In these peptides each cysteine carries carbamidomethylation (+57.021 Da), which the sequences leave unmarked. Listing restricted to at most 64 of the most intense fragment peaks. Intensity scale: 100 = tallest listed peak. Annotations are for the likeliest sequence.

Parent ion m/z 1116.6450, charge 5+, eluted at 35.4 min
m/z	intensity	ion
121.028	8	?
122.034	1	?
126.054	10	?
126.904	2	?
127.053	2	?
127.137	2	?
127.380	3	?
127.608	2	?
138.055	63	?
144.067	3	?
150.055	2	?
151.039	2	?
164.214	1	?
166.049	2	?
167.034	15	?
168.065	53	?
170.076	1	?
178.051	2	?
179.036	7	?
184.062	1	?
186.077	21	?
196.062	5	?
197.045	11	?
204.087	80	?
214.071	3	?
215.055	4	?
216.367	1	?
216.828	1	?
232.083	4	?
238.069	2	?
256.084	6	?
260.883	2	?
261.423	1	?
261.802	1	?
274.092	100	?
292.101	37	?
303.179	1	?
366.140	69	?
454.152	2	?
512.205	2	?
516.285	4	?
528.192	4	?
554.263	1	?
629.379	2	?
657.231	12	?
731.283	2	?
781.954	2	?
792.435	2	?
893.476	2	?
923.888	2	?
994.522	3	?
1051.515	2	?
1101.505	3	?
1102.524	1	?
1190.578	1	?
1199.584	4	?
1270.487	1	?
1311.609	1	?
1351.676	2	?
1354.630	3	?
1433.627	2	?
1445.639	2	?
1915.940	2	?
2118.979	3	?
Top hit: not identified
Measured neutral mass: 5578.189 Da

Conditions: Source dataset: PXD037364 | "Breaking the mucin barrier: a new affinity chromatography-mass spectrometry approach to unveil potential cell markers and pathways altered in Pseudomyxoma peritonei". The study's record names Homo sapiens and Trypanosoma cruzi cruzi. The study develops an affinity chromatography protocol to deplete glycoproteins, albumin and immunoglobulins from mucinous pseudomyxoma peritonei tumours so that their proteome can be measured. Soft and hard mucin samples from low- and high-grade tumours were compared with control appendix and normal colon tissue by SWATH label-free quantification. Mucin homogenised, Con A then albumin/IgG depletion columns, acetone precipitation, EasyPep trypsin digestion; nanoLC on TripleTOF 6600+, pooled DDA runs for spectral library, samples by SWATH DIA. Digest: trypsin. What were the spectra measured on? TripleTOF 6600.